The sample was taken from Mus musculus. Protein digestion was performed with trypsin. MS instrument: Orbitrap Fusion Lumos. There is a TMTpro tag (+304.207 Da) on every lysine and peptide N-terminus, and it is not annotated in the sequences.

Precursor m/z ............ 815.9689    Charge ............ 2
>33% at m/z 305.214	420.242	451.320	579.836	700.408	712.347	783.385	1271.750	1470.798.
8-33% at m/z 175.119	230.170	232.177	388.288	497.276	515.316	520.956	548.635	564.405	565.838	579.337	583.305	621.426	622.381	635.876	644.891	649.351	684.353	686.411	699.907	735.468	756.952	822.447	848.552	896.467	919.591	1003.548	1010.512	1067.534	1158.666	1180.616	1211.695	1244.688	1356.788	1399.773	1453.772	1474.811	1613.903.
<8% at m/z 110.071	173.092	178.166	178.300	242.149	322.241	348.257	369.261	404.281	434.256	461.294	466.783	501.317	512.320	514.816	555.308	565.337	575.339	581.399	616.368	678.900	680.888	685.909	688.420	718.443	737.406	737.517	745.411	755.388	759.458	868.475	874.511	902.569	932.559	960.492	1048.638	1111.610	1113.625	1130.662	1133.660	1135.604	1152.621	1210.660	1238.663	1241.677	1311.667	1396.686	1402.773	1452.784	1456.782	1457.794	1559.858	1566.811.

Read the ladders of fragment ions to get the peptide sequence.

Since the precursor at m/z 815.9689 has charge 2+, its neutral mass is 1629.923 Da.

The y series goes from the C-terminus, and its starting value is water plus a proton (19.018):
y1 451.320: +432.302 = K(+304.21)
y2 564.405: +113.085 = L/I
y3 621.426: +57.021 = G
y4 735.468: +114.042 = N
y5 848.552: +113.084 = L/I
y6 919.591: +71.039 = A
y7 1048.638: +129.047 = E
y8 1211.695: +163.057 = Y
Intact peptide (MH+) less the final y ion: 419.24 = D with the terminal +304.21

We read the b series from the N-terminus, starting from a proton (1.007):
b1 420.242: +419.235 = D with the terminal +304.21
b2 583.305: +163.063 = Y
b3 712.347: +129.042 = E
b4 783.385: +71.038 = A
b5 896.467: +113.082 = L/I
b6 1010.512: +114.045 = N
b7 1067.534: +57.022 = G
b8 1180.616: +113.082 = L/I
Last b ion to whole peptide (MH+, less water): 432.30 = K(+304.21)

Matched peptide: DYEALNGLK. Calculated mass: 1629.922 Da. Caveat: nothing in these steps tells L from I.

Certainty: 0.99
Explained peaks: y1 +K 451.320; y2 +L 564.405; y3 +G 621.426; y4 +N 735.468; y5 +L 848.552; y6 +A 919.591; y7 +E 1048.638; y8 +Y 1211.695; b1 +D 420.242; b2 +Y 583.305; b3 +E 712.347; b4 +A 783.385; b5 +L 896.467; b6 +N 1010.512; b7 +G 1067.534; b8 +L 1180.616; y4-17 718.443; y6-17 902.569; a2 555.308; a3 684.353; a4 755.388; a5 868.475; a8 1152.621; intact tag 305.214